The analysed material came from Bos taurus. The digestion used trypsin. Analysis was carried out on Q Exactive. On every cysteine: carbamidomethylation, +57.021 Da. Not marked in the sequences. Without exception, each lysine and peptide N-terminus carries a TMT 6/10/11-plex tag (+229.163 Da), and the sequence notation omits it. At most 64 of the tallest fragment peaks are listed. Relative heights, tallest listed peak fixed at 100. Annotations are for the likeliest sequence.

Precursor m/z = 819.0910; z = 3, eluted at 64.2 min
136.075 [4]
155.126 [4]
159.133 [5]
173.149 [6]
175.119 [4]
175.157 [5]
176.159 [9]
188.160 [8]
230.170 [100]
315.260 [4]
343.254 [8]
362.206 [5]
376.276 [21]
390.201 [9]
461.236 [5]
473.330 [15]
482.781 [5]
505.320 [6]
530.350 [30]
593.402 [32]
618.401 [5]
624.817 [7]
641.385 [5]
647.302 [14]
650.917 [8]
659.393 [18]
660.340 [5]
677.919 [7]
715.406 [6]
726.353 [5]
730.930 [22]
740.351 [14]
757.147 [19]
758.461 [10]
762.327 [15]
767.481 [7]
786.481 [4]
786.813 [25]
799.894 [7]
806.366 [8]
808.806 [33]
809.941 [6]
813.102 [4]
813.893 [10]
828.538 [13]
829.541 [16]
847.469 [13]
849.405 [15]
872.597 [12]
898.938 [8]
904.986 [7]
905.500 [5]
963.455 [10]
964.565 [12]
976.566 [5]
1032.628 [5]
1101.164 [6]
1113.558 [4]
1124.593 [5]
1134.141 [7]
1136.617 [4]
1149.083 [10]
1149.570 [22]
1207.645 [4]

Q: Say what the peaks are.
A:
y1 +K: 376.276
y2 +P: 473.330
y3 +G: 530.350
y4 +E: 659.393
y5 +V: 758.461
y7 +FA: 976.566
y9 +AC: 1207.645
y11^2 +KE: 847.469
y12^2 +D: 904.986
b1 +C: 390.201
b2 +A: 461.236
b4 +AD: 647.302
b5 +D: 762.327
b7^2 +KE: 624.817
b8^2 +A: 660.340
b9^2 +C: 740.351
b10^2 +F: 813.893
b11^2 +A: 849.405
b12^2 +V: 898.938
b13^2 +E: 963.455
y4-H2O: 641.385
a1: 362.206
intact tag: 230.170

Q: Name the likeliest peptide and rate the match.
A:
- CAADDKEACFAVEGPK: 0.99

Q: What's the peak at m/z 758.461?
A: At m/z 758.461 the ion is y5, which denotes the last 5 residues (VEGPK), charge 1+.

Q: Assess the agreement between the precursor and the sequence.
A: Error +0.8 ppm vs. calculated m/z 819.0903.